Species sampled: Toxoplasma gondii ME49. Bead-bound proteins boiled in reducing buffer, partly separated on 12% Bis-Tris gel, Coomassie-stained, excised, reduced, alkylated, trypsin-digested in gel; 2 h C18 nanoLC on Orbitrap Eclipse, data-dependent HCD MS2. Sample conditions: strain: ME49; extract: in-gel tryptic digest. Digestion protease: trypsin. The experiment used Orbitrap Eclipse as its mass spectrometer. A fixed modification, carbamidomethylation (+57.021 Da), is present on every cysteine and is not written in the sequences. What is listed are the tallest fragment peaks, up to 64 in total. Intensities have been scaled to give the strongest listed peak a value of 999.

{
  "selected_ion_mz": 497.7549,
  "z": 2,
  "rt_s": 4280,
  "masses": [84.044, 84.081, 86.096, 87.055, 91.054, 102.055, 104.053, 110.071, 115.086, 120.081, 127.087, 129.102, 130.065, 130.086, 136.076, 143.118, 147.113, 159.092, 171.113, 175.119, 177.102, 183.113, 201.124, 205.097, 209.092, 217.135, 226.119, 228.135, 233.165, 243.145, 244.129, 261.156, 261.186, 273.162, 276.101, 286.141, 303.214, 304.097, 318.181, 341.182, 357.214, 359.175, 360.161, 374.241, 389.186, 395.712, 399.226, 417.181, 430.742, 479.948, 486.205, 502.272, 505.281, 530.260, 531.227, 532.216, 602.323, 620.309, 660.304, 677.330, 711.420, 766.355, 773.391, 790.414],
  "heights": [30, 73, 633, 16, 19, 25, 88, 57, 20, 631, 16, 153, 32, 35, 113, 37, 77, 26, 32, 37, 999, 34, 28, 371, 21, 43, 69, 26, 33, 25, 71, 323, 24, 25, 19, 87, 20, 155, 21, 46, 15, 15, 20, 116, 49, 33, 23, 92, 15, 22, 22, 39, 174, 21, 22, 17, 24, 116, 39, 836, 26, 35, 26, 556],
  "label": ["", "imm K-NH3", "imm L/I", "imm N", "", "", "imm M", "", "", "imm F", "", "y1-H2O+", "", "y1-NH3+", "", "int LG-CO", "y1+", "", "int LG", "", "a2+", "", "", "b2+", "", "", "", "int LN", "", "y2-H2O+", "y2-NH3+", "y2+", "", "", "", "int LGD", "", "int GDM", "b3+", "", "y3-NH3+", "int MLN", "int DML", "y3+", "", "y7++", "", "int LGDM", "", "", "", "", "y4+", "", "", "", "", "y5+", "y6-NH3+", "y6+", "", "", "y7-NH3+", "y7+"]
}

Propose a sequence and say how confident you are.
* GFLGDMLNK, 99%

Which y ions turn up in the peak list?
y1, y2, y3, y4, y5, y6 and y7.

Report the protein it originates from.
Cysteine repeat modular protein B (TGRH88_015880, A0A7J6KC99), residues 322 to 330.

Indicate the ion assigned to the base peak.
m/z: 177.102 | Ion: a2+ | Description: the first 2 residues (GF), charge 1+, minus CO

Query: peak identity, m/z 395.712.
That peak, m/z 395.712, is y7++: the last 7 residues (LGDMLNK), charge 2+.